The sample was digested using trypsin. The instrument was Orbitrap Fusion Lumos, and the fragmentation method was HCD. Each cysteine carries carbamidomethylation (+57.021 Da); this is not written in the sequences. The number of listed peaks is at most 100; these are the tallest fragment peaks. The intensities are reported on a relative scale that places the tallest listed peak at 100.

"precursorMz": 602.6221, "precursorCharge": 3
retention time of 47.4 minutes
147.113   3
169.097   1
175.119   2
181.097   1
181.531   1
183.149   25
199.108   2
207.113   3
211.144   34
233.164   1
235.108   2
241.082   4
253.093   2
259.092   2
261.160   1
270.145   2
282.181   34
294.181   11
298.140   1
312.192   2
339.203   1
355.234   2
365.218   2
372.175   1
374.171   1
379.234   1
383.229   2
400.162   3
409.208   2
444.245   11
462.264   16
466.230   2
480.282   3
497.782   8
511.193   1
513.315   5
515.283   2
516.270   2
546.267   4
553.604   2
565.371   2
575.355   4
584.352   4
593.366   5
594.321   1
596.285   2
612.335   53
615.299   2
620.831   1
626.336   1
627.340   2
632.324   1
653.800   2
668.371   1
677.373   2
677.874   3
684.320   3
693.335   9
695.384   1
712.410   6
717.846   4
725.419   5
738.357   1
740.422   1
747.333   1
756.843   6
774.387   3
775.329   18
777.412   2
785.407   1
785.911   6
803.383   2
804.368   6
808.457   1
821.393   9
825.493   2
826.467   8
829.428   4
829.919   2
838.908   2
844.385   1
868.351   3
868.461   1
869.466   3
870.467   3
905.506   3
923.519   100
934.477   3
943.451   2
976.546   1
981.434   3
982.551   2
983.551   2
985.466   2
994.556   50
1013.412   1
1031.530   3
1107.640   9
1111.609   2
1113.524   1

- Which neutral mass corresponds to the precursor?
  It is 1804.844 Da, since (m/z − 1.00728) × 3 gives that value.

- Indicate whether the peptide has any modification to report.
  Yes. Modification list: acetylation on the N-terminus.

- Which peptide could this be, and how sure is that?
  1. [Acetyl]-SELKDCPLQFHDFK (very strong, 99%)

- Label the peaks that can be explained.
  y1 +K = 147.113, y2 +F = 294.181, y3 +D = 409.208, y4 +H = 546.267, y5 +F = 693.335, y6 +Q = 821.393, y7 +L = 934.477, y8 +P = 1031.530, y8++ = 516.270, y9++ +C = 596.285, y10++ +D = 653.800, y11++ +K = 717.846, y12++ +L = 774.387, y13++ +E = 838.908, b2 +[Acetyl]-SE = 259.092, b3 +L = 372.175, b5 +KD = 615.299, b6 +C = 775.329, b8 +PL = 985.466, b9 +Q = 1113.524, b12++ +FHD = 756.843, y6-H2O = 803.383, y6-NH3 = 804.368, b2-H2O = 241.082, a6 = 747.333
Likely interfering peptide: SCKDETFLLQAPLQR/3 at m/z 602.64, with y1 = 175.119, y4 = 513.315, y5 = 584.352, y6 = 712.410, y7 = 825.493, b7 = 868.351, b8 = 981.434